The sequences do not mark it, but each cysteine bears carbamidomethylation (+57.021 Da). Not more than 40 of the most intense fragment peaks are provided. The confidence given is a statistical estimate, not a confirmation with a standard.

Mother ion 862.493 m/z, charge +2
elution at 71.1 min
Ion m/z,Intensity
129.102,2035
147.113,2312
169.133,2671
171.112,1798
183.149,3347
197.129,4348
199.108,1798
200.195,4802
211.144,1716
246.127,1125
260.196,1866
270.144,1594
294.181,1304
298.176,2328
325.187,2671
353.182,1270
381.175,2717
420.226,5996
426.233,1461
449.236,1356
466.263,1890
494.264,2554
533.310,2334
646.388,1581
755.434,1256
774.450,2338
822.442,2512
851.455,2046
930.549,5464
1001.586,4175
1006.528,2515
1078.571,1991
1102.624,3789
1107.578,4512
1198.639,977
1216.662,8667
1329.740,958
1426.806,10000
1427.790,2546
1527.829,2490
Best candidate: VPTPLNTAGVQLICLK [0.99]
Modified residues: only the fixed ones
Cleavages seen: 14 of 15
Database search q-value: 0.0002
Protein: AP-2 complex subunit mu (408418, A0A7M7R4I8)
Organism: Apis mellifera
Neutral mass: 1722.971 Da
Identified fragments: 129.102 -> y1-H2O, 147.113 -> y1, 169.133 -> a2, 171.112 -> internal PT-CO, 183.149 -> internal PL-CO, 197.129 -> b2, 199.108 -> internal PT, 211.144 -> internal PL, 260.196 -> y2, 298.176 -> b3, 325.187 -> internal PLN, 420.226 -> y3, 426.233 -> internal TPLN, 533.310 -> y4, 646.388 -> y5, 755.434 -> y14-H2O++, 774.450 -> y6, 851.455 -> b9, 930.549 -> y8, 1001.586 -> y9, 1078.571 -> b11, 1102.624 -> y10, 1198.639 -> y11-H2O, 1216.662 -> y11, 1329.740 -> y12, 1426.806 -> y13, 1527.829 -> y14

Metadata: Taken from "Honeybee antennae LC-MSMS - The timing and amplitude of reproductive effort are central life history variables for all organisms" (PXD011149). Organism(s): Apis mellifera. enzyme=trypsin. The peptides were measured on Q Exactive.